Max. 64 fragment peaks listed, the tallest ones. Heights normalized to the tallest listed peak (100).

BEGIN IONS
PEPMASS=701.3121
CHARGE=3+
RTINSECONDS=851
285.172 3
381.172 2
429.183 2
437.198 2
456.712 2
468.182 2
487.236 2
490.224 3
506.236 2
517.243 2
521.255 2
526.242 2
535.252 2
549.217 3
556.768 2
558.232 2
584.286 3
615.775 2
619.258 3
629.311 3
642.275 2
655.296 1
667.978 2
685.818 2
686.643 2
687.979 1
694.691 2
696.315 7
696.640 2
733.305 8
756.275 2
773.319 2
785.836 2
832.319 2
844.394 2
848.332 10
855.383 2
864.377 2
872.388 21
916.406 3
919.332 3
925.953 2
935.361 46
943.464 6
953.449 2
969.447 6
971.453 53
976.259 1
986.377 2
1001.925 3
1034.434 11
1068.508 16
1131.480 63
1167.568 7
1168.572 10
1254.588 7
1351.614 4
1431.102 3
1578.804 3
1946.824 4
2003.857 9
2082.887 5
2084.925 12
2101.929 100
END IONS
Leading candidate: VGNYVHSDVPVSDNEDNNK (0.99)
Chemical formula: C87H132N26O35
Monoisotopic mass: 2100.9348 Da
Precursor error: -9.7 ppm
Share of listed intensity explained: 74%
Bond coverage: 11 of 18
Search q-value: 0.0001
Protein's organism: Periconia digitata
Measured neutral mass: 2100.914 Da
Cleavage: one end was not made by the enzyme
Order not shown by the fragments: G2-N3, Y4-D8, N17-K19
Fragment annotation: [(2101.929, "parent"), (1131.480, "y10"), (971.453, "b9"), (935.361, "y8"), (872.388, "b8"), (1068.508, "b10"), (1034.434, "y9"), (848.332, "y7"), (733.305, "y6"), (1254.588, "b12"), (1167.568, "b11"), (1351.614, "b13-H2O"), (1001.925, "y18^2"), (584.286, "b11^2"), (619.258, "y5"), (916.406, "y16^2"), (490.224, "y4"), (855.383, "b16-H2O^2"), (953.449, "b9-H2O"), (526.242, "b10-NH3^2"), (864.377, "b16^2"), (615.775, "y11^2"), (468.182, "y8^2")]

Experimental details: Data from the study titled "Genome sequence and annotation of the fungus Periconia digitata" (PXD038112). Organism: Periconia digitata. Recorded for this sample: strain: Y3 (CNCM I-4278); material: mycelium. For digestion, trypsin was used. Mass spectrometer used: timsTOF Pro.